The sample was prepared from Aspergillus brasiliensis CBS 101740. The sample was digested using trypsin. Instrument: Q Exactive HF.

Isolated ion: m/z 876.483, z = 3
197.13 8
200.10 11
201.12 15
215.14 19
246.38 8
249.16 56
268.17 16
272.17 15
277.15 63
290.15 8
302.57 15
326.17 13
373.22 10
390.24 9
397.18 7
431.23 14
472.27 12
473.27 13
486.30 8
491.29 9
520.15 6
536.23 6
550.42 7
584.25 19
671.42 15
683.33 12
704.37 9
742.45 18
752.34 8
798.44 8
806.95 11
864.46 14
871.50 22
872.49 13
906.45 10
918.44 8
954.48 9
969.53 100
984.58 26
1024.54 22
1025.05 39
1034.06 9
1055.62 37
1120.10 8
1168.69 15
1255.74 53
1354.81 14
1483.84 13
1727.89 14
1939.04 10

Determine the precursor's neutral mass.
The m/z less the proton mass (1.00728), all multiplied by 3, is 2626.427 Da.

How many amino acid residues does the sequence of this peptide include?
24 residues.

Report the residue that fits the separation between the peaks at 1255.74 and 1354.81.
Gap: 99.07 | Match: valine (V) | Residue mass: 99.07

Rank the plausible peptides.
LYLTAQPLDEEVSLAIEAGKITPR, firm

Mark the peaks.
272.17  y2+
373.22  y3+
486.30  y4+
671.42  y6+
742.45  y7+
871.50  y8+
984.58  y9+
1055.62  y10+
1168.69  y11+
1255.74  y12+
1354.81  y13+
1483.84  y14+
806.95  y15++
1727.89  y16+
864.46  y16++
969.53  y18++
277.15  b2+
390.24  b3+
491.29  b4+
798.44  y15-NH3++
1024.54  y19-H2O++
1025.05  y19-NH3++
473.27  b4-H2O+
249.16  a2+
197.13  internal-LT-H2O
200.10  internal-AQ
201.12  internal-SL
215.14  internal-LT
326.17  internal-PLD
584.25  internal-PLDEE
683.33  internal-PLDEEV

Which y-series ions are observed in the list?
y2, y3, y4, y6, y7, y8, y9, y10, y11, y12, y13, y14, y15, y16 and y18.

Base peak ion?
The ion y18++ accounts for m/z 969.53: the last 18 residues (PLDEEVSLAIEAGKITPR), charge 2+.

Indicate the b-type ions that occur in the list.
b2, b3 and b4.